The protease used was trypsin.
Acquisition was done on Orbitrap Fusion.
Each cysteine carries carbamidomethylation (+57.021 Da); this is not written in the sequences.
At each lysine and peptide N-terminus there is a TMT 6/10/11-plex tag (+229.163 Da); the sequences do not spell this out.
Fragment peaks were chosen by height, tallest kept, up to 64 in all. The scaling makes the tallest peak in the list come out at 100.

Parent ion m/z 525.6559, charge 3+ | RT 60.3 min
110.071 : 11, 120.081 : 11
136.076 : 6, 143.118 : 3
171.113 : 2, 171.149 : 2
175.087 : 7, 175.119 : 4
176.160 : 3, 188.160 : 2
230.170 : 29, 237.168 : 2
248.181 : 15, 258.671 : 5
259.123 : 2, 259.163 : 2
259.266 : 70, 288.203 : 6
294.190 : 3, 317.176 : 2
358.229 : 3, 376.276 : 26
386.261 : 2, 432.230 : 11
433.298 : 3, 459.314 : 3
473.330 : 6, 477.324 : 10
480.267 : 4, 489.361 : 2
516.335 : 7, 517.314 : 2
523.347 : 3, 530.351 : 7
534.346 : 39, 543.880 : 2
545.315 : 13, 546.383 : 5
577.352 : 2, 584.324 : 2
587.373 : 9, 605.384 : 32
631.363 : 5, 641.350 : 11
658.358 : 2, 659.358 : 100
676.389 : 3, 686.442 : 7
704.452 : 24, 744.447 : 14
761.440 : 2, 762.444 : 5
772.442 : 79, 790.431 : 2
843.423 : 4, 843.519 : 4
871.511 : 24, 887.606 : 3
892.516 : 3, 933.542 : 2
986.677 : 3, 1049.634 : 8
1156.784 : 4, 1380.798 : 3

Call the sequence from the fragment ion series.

For precursor m/z 525.6559 and charge 3+: neutral mass 1573.946 Da.

Reading from the C-terminal end, the y series starts at water plus a proton (19.018):
y1 376.276: +357.258 = K(+229.16)
y2 477.324: +101.048 = T
y3 534.346: +57.022 = G
y4 605.384: +71.038 = A
y5 704.452: +99.068 = V
From the final y ion to the whole peptide (MH+): 870.50 = an unassigned stretch

Beginning at a proton (1.007), read the b ions from the N-terminus:
b2 432.230: +431.223 = a gap that could be A + M, or D + S, after taking off the terminal +229.16
b3 545.315: +113.085 = L/I
b4 659.358: +114.043 = N
b5 772.442: +113.084 = L/I
b6 871.511: +99.069 = V

What the steps support is [431.223]LNLVVAGTK; they leave the rest open. Leu and Ile weigh the same, so both are written L.

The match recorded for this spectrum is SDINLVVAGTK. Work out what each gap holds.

[TMT6plex]-SD weighs 431.222, for the gap of 431.223.
The whole peptide comes to 1573.945 Da, against 1573.946 measured.

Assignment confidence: secure, 99%
Explained peaks: 376.276 y1, 477.324 y2, 534.346 y3, 605.384 y4, 704.452 y5, 432.230 b2, 545.315 b3, 659.358 b4, 772.442 b5, 871.511 b6, 459.314 y2-H2O, 516.335 y3-H2O, 258.671 y3-H2O++, 259.163 y3-NH3++, 587.373 y4-H2O, 294.190 y4-H2O++, 686.442 y5-H2O, 641.350 b4-H2O, 631.363 a4, 744.447 a5, 843.519 a6, 143.118 internal VA-CO, 171.113 internal VA, 230.170 cleaved tag